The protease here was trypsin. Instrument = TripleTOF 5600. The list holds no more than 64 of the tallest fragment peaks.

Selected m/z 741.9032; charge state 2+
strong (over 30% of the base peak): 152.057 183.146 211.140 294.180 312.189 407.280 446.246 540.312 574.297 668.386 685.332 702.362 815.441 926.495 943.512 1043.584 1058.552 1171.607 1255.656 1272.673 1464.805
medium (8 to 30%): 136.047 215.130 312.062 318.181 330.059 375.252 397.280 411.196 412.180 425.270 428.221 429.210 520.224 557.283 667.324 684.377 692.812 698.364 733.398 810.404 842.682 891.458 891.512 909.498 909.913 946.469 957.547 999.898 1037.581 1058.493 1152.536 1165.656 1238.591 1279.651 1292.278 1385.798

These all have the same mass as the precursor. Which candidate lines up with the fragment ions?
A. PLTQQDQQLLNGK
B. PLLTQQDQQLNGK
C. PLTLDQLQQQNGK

Final answer: C, PLTLDQLQQQNGK. Number of matched b and y ions: 6 for A, 5 for B and 14 for C.

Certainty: 0.99
Peak assignments:
a2 183.146
b2 211.140
b3-H2O 294.180
b3 312.189
y3 318.181
b4 425.270
y4-NH3 429.210
y4 446.246
b5 540.312
y5 574.297
y12-H2O++ 684.377
y6-NH3 685.332
y6 702.362
p-NH3++ 733.398
y7 815.441
b8-H2O 891.512
b8 909.498
y8 943.512
b9 1037.581
y10 1171.607
y11-NH3 1255.656
y11 1272.673
b11 1279.651